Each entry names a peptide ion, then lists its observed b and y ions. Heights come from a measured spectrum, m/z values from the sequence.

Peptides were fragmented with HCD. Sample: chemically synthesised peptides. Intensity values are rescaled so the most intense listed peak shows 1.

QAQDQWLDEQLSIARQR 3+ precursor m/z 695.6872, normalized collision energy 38
175.119 | 0.239 = y1+
200.103 | 0.211 = b2+
265.662 | 0.015 = y4++
303.178 | 0.101 = y2+
322.204 | 0.016 = y5++
328.162 | 0.051 = b3+
365.720 | 0.066 = y6++
422.262 | 0.070 = y7++
443.188 | 0.059 = b4+
459.279 | 0.020 = y3+
486.291 | 0.251 = y8++
530.316 | 0.051 = y4+
550.812 | 1.000 = y9++
608.326 | 0.478 = y10++
643.400 | 0.044 = y5+
664.868 | 0.688 = y11++
730.432 | 0.086 = y6+
757.907 | 0.624 = y12++
821.937 | 0.357 = y13++
843.516 | 0.048 = y7+
879.450 | 0.295 = y14++
943.479 | 0.141 = y15++
955.971 | 0.006 = b16++
971.574 | 0.033 = y8+
978.998 | 0.081 = y16++
1100.617 | 0.035 = y9+
1215.644 | 0.031 = y10+

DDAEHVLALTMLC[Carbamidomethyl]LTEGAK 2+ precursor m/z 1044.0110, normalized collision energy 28
147.113 | 0.073 = y1+
218.150 | 0.025 = y2+
275.171 | 0.169 = y3+
302.098 | 0.048 = b3+
404.214 | 0.098 = y4+
505.262 | 0.120 = y5+
568.200 | 0.647 = b5+
618.346 | 0.070 = y6+
667.268 | 1.000 = b6+
778.376 | 0.198 = y7+
780.352 | 0.582 = b7+
828.944 | 0.299 = y15++
851.389 | 0.470 = b8+
891.460 | 0.186 = y8+
893.466 | 0.062 = y16++
928.984 | 0.124 = y17++
935.440 | 0.035 = b17++
964.473 | 0.330 = b9+
986.498 | 0.116 = y18++
1022.501 | 0.204 = y9+
1065.521 | 0.096 = b10+
1123.549 | 0.390 = y10+
1236.633 | 0.276 = y11+
1307.670 | 0.328 = y12+
1309.646 | 0.114 = b12+
1420.754 | 0.342 = y13+
1519.822 | 0.080 = y14+

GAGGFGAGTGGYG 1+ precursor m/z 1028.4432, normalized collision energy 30
186.087 | 0.132 = b3+
239.103 | 0.678 = y2+
243.109 | 0.478 = b4+
296.124 | 0.282 = y3+
353.146 | 0.643 = y4+
390.177 | 0.968 = b5+
447.199 | 0.608 = b6+
454.193 | 0.529 = y5+
511.215 | 1.000 = y6+
518.236 | 0.624 = b7+
575.257 | 0.323 = b8+
582.252 | 0.601 = y7+
639.273 | 0.978 = y8+
676.305 | 0.277 = b9+
733.326 | 0.137 = b10+
786.342 | 0.350 = y9+
790.348 | 0.204 = b11+
843.363 | 0.128 = y10+
900.385 | 0.206 = y11+
953.411 | 0.136 = b12+

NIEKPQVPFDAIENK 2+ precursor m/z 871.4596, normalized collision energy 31
147.113 | 0.128 = y1+
228.134 | 0.652 = b2+
261.156 | 0.301 = y2+
357.177 | 0.400 = b3+
390.198 | 0.165 = y3+
485.272 | 0.036 = b4+
503.282 | 0.077 = y4+
574.320 | 0.212 = y5+
582.325 | 0.123 = b5+
584.803 | 0.027 = b10++
620.322 | 0.045 = b11++
629.327 | 0.095 = y11++
689.346 | 0.081 = y6+
693.375 | 0.207 = y12++
710.383 | 0.048 = b6+
757.896 | 0.058 = y13++
809.452 | 0.248 = b7+
814.438 | 0.016 = y14++
836.415 | 0.029 = y7+
933.468 | 0.811 = y8+
1032.536 | 0.156 = y9+
1160.595 | 0.040 = y10+
1168.600 | 0.039 = b10+
1239.637 | 0.131 = b11+
1257.647 | 1.000 = y11+
1352.721 | 0.040 = b12+
1385.742 | 0.087 = y12+
1481.763 | 0.036 = b13+
1514.785 | 0.071 = y13+